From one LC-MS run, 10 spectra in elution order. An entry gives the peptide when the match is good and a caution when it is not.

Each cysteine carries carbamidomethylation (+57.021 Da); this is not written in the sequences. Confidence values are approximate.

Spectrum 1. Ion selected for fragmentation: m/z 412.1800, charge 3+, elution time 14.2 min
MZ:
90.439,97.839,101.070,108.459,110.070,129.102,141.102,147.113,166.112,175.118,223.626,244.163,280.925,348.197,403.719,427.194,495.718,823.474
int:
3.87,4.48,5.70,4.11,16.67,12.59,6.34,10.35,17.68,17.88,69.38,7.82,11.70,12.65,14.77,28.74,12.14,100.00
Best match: M[Oxidation]PHYEDDRR
ID confidence: high, 99%
Error: -1.2 ppm | Share of listed intensity explained: 46% | Order taken from the database: M1-P2, Y4-D6
Labelled peaks: y3^2 223.626; y6^2 427.194; y1 175.118; y2^2 166.112; Imm-H 110.070; y7^2 495.718

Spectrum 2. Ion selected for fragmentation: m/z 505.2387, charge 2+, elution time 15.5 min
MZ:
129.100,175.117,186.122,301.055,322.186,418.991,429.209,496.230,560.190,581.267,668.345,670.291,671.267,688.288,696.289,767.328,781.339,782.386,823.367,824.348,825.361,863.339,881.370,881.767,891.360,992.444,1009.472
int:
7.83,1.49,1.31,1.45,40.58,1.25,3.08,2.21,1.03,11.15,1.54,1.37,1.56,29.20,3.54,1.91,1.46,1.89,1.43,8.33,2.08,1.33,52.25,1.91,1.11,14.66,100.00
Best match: KGGADSGDFR
ID confidence: high, 99%
Error: +0.4 ppm | Share of listed intensity explained: 53% | Source protein: DnaJ-like-2, isoform A (Droj2, Q9VFV9) | Order taken from the database: S6-D8
Labelled peaks: y9 881.370; y2 322.186; b8 688.288; y5 581.267; y8 824.348; y6 696.289; b5 429.209; p-H2O^2 496.230; y7 767.328; b8-NH3 671.267; y1 175.117; b2 186.122

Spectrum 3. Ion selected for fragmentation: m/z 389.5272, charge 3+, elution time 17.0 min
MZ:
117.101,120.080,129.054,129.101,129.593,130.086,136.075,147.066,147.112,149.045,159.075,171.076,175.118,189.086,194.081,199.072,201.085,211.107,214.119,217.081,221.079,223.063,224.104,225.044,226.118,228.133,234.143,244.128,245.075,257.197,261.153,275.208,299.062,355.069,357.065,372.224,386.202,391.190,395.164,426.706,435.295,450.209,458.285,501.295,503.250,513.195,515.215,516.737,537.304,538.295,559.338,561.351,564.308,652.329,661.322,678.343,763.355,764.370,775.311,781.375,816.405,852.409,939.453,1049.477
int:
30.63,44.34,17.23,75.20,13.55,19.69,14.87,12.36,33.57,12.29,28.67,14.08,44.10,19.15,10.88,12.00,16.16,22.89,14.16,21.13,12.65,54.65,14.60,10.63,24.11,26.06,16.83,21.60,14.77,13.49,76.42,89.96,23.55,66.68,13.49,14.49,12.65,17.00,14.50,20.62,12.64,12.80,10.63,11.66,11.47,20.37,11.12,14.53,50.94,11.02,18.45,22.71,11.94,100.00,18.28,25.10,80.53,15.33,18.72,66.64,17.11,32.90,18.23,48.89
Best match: VQSAEDFDKK
ID confidence: high, 99%
Error: -1.5 ppm | Share of listed intensity explained: 53% | Source protein: GEO01508p1 (Dmel\CG8993, Q9W022) | Order taken from the database: V1-Q2, F7-D8
Labelled peaks: y5 652.329; y2 275.208; y6-H2O 763.355; y1-H2O 129.101; y6 781.375; y4 537.304; y9-H2O 1049.477; Imm-F 120.080; y1 147.112; y7 852.409; internal-SA 159.075; b2 228.133; b2-NH3 211.107; internal-DK 244.128; internal-ED-CO 217.081; y7^2 426.706; y1-NH3 130.086; y8 939.453; y6^2 391.190; internal-AE 201.085; internal-ED 245.075; y3-H2O 372.224; y2-NH3^2 129.593; y2-H2O 257.197; b4 386.202

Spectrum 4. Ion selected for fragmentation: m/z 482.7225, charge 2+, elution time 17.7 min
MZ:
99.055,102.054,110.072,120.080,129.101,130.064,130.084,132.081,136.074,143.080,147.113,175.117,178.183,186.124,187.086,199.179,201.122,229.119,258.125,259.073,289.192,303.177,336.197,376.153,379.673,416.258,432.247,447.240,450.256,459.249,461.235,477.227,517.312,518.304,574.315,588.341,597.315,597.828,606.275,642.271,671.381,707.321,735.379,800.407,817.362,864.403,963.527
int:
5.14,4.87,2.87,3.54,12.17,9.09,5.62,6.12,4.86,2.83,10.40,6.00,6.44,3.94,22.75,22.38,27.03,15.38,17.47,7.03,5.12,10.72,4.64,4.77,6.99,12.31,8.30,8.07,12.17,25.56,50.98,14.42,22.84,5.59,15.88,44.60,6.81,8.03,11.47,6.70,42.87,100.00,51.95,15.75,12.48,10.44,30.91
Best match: AWTESQDK
ID confidence: fairly high, 95%
Error: +0.7 ppm | Share of listed intensity explained: 24% | Source protein: Calcyclin-binding protein (Dmel\CG3226, Q9W3Y3) | Order taken from the database: A1-W2, S5-D7
Labelled peaks: y6 707.321; b2 258.125; y4 477.227; y1-H2O 129.101; y5 606.275; y1 147.113; y1-NH3 130.084; Imm-E 102.054

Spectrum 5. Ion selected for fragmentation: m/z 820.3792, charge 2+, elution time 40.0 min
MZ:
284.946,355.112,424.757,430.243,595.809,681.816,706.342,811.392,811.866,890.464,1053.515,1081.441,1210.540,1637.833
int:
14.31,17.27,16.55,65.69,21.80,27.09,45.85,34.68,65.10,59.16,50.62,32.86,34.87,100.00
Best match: NYGDHYAIFEPGTR
ID confidence: fairly high, 90%
Error: +0.7 ppm | Share of listed intensity explained: 55% | Source protein: Isocitrate dehydrogenase (NAD(+)) 3 non-catalytic subunit gamma, isoform A (Idh3g, Q8MT18) | Order taken from the database: N1-Y2, G3-D4, H5-Y6, A7-I8, F9-E10, P11-R14
Labelled peaks: y4 430.243; p-NH3^2 811.866; y8 890.464; y6 706.342; b10 1210.540; y12^2 681.816; y10^2 595.809

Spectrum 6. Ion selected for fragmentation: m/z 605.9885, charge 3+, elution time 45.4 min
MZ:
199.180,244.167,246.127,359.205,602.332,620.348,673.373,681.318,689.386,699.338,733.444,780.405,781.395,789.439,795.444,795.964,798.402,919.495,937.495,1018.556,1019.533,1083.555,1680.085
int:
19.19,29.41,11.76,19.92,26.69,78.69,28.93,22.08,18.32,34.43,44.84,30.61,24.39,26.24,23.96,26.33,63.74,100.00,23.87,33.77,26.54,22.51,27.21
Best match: EKDTPGAVVGEITFQPK
ID confidence: fairly high, 90%
Error: +1.2 ppm | Share of listed intensity explained: 58% | Source protein: Large ribosomal subunit protein uL24m (mRpL24, Q9VMY1) | Order taken from the database: E1-A7, G10-E11, T13-Q15, P16-K17
Labelled peaks: y8 919.495; y5 620.348; b8 798.402; b7 699.338; y9 1018.556; b8-H2O 780.405; y2 244.167; y5-H2O 602.332; b11 1083.555; b7-H2O 681.318

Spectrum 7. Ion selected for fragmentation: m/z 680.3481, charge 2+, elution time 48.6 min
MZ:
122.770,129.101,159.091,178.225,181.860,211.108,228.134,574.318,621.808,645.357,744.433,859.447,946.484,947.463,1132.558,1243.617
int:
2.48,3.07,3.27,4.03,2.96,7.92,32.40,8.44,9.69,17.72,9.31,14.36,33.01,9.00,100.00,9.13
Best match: VQWSDVAGLDAAK
ID confidence: high, 99%
Error: -1.0 ppm | Share of listed intensity explained: 86% | Source protein: vesicle-fusing ATPase (Vps4, Q9Y162) | Order taken from the database: V1-Q2, D5-V6, G8-K13
Labelled peaks: y11 1132.558; y10 946.484; b2 228.134; y7 645.357; y9 859.447; y12-H2O^2 621.808; y6 574.318; b2-NH3 211.108; Imm-W 159.091; y1-H2O 129.101

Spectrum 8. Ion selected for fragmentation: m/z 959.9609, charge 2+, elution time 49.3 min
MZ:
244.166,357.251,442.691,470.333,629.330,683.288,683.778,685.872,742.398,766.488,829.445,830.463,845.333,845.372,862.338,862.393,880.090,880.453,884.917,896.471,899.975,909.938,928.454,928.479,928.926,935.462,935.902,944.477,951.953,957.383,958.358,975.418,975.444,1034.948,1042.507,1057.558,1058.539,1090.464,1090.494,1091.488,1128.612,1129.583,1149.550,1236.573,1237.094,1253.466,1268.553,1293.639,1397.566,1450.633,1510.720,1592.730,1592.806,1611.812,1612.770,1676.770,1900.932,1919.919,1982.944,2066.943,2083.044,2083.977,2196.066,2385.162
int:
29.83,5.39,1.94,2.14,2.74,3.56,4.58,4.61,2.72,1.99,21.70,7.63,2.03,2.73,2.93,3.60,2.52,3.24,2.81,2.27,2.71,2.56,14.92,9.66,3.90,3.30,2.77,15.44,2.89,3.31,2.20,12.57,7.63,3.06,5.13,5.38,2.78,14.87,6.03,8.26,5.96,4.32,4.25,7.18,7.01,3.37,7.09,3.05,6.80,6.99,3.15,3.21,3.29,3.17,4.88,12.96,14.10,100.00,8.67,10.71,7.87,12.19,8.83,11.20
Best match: TPESM[Oxidation]TQAIDPM[Oxidation]DIIPK
ID confidence: fairly high, 90%
Error: +0.5 ppm | Share of listed intensity explained: 22% | Order taken from the database: T1-Q7, P11-D13, P16-K17
Labelled peaks: y2 244.166; y7 829.445; y8 944.477; b10 1090.464; b9 975.444; y10 1128.612; y3 357.251; y9 1057.558; y4 470.333; b8-NH3 845.333

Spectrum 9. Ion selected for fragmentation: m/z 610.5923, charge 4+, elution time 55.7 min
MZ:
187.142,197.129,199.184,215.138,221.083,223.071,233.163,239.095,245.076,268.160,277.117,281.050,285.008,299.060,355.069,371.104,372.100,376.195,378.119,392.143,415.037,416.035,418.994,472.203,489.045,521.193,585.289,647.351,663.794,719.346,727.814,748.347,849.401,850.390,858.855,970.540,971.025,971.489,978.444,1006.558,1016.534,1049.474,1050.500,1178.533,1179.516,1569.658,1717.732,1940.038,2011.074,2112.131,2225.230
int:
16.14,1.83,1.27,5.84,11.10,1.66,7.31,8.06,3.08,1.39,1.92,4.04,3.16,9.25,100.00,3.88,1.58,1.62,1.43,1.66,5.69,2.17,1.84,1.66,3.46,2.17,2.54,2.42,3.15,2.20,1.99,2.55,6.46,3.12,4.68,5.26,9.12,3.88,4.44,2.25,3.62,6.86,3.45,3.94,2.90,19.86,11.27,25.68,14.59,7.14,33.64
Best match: TLLTAPYHVTNLVEKEEIQLK
ID confidence: low, 60%
Labelled peaks: y16 1940.038; a2 187.142; y17 2011.074; y18 2112.131; b2 215.138; y16^3 647.351; b2-H2O 197.129
Probably mixed in: IFDEFEAETYLCHR (3+, m/z 610.61): y3 472.203; y4 585.289; y6 849.401; y7 978.444; y8 1049.474; y12 1569.658

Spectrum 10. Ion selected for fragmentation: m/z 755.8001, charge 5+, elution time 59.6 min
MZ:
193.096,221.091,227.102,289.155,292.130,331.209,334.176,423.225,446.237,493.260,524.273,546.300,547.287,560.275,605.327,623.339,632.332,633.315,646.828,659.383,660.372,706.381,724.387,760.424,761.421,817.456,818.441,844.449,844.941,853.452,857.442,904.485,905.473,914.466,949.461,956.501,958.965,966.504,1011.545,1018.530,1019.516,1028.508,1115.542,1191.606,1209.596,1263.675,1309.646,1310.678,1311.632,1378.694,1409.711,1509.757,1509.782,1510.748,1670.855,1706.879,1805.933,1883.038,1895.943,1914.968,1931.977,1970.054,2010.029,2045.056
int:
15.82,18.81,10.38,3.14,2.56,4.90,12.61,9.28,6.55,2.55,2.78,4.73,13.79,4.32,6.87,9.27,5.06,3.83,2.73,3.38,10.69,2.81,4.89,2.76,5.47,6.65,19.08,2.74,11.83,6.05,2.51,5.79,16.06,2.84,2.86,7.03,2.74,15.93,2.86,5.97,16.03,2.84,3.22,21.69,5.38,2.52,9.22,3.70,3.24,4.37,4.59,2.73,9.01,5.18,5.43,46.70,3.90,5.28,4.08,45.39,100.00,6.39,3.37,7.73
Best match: YKVPDGYKAEQVVSQLSSDGVLTVSIPKPQAVEDK
ID confidence: low, 60%
Labelled peaks: y19 1970.054; y18 1883.038; b12 1378.694; b16 1805.933; y9 1011.545; y13^2 706.381; b13^3 493.260

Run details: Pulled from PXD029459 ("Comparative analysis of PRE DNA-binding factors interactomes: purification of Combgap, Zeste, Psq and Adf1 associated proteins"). Taxonomy: Drosophila melanogaster. Affinity purification coupled to mass spectrometry was used to identify proteins associated with four Polycomb Response Element DNA-binding factors (Combgap, Psq, Zeste and Adf1) in Drosophila. Nuclear extracts from S2 cells were immunoprecipitated with polyclonal antibodies against each factor or with non-immune rabbit IgG as a control, each in triplicate. S2 nuclear extract immunoprecipitated with antibody-coupled protein A Sepharose, SDS elution, TCA precipitation, SDC reduction/alkylation, trypsin digestion, SDB-RPS StageTip cleanup; nanoLC C18 reverse phase, Orbitrap Fusion Lumos, DDA with HCD. Recorded for this sample: strain: S2 cells; material: nuclear extract; extract: immunoprecipitation eluate. The proteins were cleaved with trypsin. Spectrometer: Orbitrap Fusion Lumos.